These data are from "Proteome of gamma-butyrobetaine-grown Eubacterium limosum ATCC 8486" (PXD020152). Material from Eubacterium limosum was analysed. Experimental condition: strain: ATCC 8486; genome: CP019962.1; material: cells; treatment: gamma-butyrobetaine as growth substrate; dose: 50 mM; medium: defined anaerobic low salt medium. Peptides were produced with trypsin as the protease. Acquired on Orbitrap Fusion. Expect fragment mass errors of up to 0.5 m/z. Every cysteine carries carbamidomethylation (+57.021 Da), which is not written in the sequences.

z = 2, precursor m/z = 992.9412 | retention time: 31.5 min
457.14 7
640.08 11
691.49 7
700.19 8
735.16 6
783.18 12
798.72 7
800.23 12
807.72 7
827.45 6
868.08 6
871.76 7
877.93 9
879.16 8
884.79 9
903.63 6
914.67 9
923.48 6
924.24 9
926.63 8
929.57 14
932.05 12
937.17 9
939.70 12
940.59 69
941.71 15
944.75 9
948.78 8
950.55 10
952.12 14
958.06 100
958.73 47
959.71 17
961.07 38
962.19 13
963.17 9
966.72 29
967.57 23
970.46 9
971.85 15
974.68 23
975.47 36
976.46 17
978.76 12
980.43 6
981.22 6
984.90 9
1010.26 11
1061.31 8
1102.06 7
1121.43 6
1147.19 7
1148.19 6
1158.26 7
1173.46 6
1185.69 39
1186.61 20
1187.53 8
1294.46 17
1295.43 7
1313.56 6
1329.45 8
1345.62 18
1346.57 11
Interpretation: M[Oxidation]CM[Oxidation]NACPLGNISFNPVK
Match confidence: good, 90%
Runners-up: -
Precursor mass error: +0.2 ppm
Intensity explained: 23%
Bonds covered: 5 of 16
Neutral mass: 1983.868 Da
Order not fixed by the main ion series: M1-A5, P7-L8, G9-I11, S12-F13, N14-K17
What each peak is:
y(4)	457.14
b(5)	640.08
b(6)-NH3	783.18
b(6)	800.23
y(9)	975.47
y(9) iso1	976.46
b(8)	1010.26
y(11)	1185.69
y(11) iso1	1186.61
b(11)	1294.46
b(11) iso1	1295.43
y(12)	1345.62
y(12) iso1	1346.57